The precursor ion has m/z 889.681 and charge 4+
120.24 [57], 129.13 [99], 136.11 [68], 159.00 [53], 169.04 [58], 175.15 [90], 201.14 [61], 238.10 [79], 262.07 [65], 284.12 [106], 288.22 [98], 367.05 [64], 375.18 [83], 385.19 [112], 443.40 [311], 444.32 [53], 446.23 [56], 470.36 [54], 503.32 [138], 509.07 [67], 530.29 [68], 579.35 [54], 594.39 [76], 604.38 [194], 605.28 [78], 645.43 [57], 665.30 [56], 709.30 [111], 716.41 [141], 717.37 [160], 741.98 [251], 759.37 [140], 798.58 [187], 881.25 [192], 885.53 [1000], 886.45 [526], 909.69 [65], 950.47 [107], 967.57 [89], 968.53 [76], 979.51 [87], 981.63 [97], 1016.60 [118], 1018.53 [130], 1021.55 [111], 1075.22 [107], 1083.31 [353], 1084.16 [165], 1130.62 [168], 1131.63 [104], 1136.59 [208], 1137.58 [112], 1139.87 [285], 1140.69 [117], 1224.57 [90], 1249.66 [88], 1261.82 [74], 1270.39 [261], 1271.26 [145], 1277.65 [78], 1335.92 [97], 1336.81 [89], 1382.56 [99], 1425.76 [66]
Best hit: LNTHNRNEPEYNIGQPGTEIFNMPAITGAGGGGK via the M+1 peak - tentative / LNTHNRNEPEYNIGQ(deam)PGTEIFNMPAITGAGGGGK - speculative / LNTHNRNEPEYN(deam)IGQPGTEIFNMPAITGAGGGGK - speculative
Observed mass: 3554.695 Da (M+1 peak)
Assigned peaks for the leading candidate:
120.24 [57] imm. F, 129.13 [99] y1-H2O, 136.11 [68] imm. Y, 159.00 [53] ?, 169.04 [58] ?, 175.15 [90] ?, 201.14 [61] ?, 238.10 [79] ?, 262.07 [65] ?, 284.12 [106] ?, 288.22 [98] ?, 367.05 [64] ?, 375.18 [83] y5, 385.19 [112] ?, 443.40 [311] y11(2+), 444.32 [53] ?, 446.23 [56] y6, 470.36 [54] ?, 503.32 [138] y7, 509.07 [67] y12(2+), 530.29 [68] ?, 579.35 [54] ?, 594.39 [76] ?, 604.38 [194] y8, 605.28 [78] y8 iso1, 645.43 [57] ?, 665.30 [56] ?, 709.30 [111] ?, 716.41 [141] ?, 717.37 [160] y9, 741.98 [251] b12(2+), 759.37 [140] ?, 798.58 [187] b13(2+), 881.25 [192] ?, 885.53 [1000] y11, 886.45 [526] y11 iso1, 909.69 [65] ?, 950.47 [107] ?, 967.57 [89] ?, 968.53 [76] ?, 979.51 [87] b8, 981.63 [97] ?, 1016.60 [118] y12, 1018.53 [130] b18(2+) or b27(3+), 1021.55 [111] ?, 1075.22 [107] ?, 1083.31 [353] b19(2+), 1084.16 [165] ?, 1130.62 [168] y13, 1131.63 [104] y13 iso1, 1136.59 [208] ?, 1137.58 [112] ?, 1139.87 [285] b20(2+), 1140.69 [117] ?, 1224.57 [90] ?, 1249.66 [88] ?, 1261.82 [74] ?, 1270.39 [261] b22(2+), 1271.26 [145] ?, 1277.65 [78] y14, 1335.92 [97] b23(2+), 1336.81 [89] ?, 1382.56 [99] ?, 1425.76 [66] ?

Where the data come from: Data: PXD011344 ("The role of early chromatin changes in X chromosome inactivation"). Organism(s): Mus musculus. The sample was digested using trypsin. Instrument: Orbitrap Fusion; fragmentation: HCD. MS2 resolution: low (0.5 m/z tolerance).